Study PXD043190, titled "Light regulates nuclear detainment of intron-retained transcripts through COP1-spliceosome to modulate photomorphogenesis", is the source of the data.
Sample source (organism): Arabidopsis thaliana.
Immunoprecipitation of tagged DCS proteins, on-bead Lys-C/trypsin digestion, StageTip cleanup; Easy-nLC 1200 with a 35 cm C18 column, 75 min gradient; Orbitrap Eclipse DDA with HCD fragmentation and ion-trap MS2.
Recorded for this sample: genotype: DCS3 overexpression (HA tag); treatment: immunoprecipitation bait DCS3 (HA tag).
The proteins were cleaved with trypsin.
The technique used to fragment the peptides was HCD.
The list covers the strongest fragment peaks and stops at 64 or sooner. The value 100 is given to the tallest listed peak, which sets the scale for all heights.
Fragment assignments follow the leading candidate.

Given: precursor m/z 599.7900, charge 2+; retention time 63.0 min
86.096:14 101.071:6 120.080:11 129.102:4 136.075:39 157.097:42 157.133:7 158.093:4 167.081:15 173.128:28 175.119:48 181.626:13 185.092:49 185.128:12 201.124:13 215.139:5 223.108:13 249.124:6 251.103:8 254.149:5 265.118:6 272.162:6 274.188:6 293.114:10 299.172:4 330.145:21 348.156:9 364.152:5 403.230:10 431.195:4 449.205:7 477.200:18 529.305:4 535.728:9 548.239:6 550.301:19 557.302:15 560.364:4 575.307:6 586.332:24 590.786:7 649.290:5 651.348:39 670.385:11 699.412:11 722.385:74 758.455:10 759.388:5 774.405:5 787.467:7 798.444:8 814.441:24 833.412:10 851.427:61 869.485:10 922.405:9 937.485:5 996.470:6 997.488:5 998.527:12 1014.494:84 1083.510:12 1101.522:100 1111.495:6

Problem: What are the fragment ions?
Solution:
  175.119 y1
  403.230 y3
  550.301 y4
  651.348 y5
  722.385 y6
  851.427 y7
  1014.494 y8
  1101.522 y9
  185.092 b2
  348.156 b3
  477.200 b4
  548.239 b5
  649.290 b6
  158.093 y1-NH3
  833.412 y7-H2O
  996.470 y8-H2O
  1083.510 y9-H2O
  167.081 b2-H2O
  330.145 b3-H2O
  157.097 a2
  449.205 a4
  590.786 precursor-H2O^2
  223.108 int. SY-CO
  249.124 int. TF
  251.103 int. SY
  265.118 int. YE-CO
  293.114 int. YE
  364.152 int. YEA
  86.096 L/I immonium
  120.080 F immonium
  136.075 Y immonium

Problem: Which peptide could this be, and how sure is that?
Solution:
- PSYEATFLDR (0.99)

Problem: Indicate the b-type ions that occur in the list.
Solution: b2, b3, b4, b5 and b6.